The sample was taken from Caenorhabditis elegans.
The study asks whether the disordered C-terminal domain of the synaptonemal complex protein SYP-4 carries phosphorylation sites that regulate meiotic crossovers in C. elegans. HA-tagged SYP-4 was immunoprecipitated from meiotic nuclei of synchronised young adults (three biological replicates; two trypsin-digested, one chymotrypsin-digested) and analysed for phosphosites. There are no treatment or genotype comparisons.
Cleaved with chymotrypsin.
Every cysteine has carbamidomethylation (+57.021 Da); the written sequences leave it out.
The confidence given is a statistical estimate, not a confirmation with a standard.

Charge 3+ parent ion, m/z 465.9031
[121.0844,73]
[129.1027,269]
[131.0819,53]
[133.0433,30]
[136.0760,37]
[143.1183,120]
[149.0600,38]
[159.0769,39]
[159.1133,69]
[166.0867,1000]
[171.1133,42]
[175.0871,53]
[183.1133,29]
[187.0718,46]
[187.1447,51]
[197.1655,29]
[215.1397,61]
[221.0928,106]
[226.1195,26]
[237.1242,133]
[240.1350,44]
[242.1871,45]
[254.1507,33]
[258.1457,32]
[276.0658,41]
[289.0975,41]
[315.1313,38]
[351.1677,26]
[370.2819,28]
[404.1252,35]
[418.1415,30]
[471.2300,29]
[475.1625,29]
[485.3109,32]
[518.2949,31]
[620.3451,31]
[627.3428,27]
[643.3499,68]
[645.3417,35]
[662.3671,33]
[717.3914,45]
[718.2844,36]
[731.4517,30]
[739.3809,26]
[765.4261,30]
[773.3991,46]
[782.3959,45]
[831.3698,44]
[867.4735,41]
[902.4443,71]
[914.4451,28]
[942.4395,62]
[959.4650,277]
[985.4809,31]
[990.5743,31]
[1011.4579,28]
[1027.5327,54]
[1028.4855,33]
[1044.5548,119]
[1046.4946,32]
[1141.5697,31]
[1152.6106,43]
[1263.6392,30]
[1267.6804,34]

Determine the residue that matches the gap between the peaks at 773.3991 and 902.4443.
The step is 129.0452; glutamate (E) has residue mass 129.0426 and matches it.

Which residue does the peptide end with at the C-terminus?
It is phenylalanine (F).

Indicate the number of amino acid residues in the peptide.
A total of 12 residues.

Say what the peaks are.
166.0867: y1 | 237.1242: y2 | 242.1871: b2 | 370.2819: b3 | 485.3109: b4 | 645.3417: b5 | 773.3991: b6 | 902.4443: b7 | 959.4650: b8 | 942.4395: b8-NH3 | 471.2300: b8-H2O 2+ | 1141.5697: b10-H2O | 131.0819: internal-SA-CO | 143.1183: internal-GI-CO | 159.0769: internal-SA | 171.1133: internal-GI | 187.0718: internal-EG | 240.1350: internal-GIS-H2O | 258.1457: internal-GIS | 276.0658: internal-DC | 289.0975: internal-CQ | 315.1313: internal-QEG | 404.1252: internal-DCQ | 418.1415: internal-CQE | 475.1625: internal-CQEG | 133.0433: immonium C(cam)

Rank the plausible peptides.
1. KLKDCQEGISAF (very high)